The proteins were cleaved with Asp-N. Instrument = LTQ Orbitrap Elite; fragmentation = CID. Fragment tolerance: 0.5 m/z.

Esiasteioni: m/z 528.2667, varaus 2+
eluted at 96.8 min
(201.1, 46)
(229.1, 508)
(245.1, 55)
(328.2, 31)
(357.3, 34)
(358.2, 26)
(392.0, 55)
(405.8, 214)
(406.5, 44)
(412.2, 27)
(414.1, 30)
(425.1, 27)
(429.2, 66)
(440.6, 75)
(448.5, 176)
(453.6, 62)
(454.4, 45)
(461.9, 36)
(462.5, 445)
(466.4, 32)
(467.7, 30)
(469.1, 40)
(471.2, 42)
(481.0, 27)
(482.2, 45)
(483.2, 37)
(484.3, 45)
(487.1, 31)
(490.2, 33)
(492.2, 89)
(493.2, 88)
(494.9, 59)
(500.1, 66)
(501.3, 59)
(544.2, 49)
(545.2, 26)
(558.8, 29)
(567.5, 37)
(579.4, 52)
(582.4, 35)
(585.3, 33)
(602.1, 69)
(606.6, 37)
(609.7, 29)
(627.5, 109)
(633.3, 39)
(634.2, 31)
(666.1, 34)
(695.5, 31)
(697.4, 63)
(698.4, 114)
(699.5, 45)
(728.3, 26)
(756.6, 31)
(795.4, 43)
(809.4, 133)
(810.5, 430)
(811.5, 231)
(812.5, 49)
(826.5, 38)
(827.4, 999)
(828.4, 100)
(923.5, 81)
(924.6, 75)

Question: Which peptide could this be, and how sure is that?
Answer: DAIEDPSVPL - 0.99

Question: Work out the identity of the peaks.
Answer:
| m/z | ion |
|---|---|
| 229.1 | y2+ |
| 328.2 | y3+ |
| 627.5 | y6+ |
| 429.2 | b4+ |
| 544.2 | b5+ |
| 728.3 | b7+ |
| 827.4 | b8+ |
| 809.4 | b8-H2O+ |
| 828.4 | b8+ isotope |

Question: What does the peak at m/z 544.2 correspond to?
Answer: Ion: b5+. m/z: 544.2. Corresponds to the first 5 residues (DAIED), charge 1+.

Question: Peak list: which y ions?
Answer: y2, y3 and y6.

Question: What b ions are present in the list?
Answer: b4, b5, b7 and b8.